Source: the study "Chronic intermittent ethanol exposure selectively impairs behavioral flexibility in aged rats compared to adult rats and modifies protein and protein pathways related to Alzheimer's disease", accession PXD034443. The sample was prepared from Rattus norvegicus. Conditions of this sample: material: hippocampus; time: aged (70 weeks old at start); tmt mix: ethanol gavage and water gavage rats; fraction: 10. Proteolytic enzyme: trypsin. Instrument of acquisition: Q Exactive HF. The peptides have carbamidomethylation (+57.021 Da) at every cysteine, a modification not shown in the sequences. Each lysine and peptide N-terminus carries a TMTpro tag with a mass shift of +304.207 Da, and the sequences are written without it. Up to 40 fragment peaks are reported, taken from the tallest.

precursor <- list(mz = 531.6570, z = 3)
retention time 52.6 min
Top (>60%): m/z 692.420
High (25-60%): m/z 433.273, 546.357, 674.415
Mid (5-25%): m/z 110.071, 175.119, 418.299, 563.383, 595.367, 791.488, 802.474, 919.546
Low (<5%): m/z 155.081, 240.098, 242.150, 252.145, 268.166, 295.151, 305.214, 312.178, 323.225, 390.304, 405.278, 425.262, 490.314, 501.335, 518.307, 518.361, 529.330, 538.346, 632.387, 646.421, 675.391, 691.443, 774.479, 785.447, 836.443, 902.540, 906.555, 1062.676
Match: QLQQVPGLLHR
ID confidence: 99%
PTMs: only the fixed ones | Molecular formula: C65[13C]7H122N20[15N]2O18 | Theoretical neutral mass: 1591.9483 Da | Share of listed intensity explained: 86% | Bond coverage: 10 of 10 | Measured neutral mass: 1591.949 Da | Order taken from the database: none
Assigned peaks: 110.071 [immonium H], 155.081 [int. PG], 175.119 [y1], 242.150 [int. LQ], 268.166 [int. PGL], 295.151 [y2-NH3], 305.214 [cleaved tag], 312.178 [y2], 405.278 [a1], 425.262 [y3], 433.273 [b1], 518.307 [int. PGLLH], 518.361 [a2], 529.330 [b2-NH3], 538.346 [y4], 546.357 [b2], 595.367 [y5], 646.421 [a3], 674.415 [b3], 675.391 [y6-NH3], 692.420 [y6], 774.479 [a4], 785.447 [b4-NH3], 791.488 [y7], 802.474 [b4], 919.546 [y8]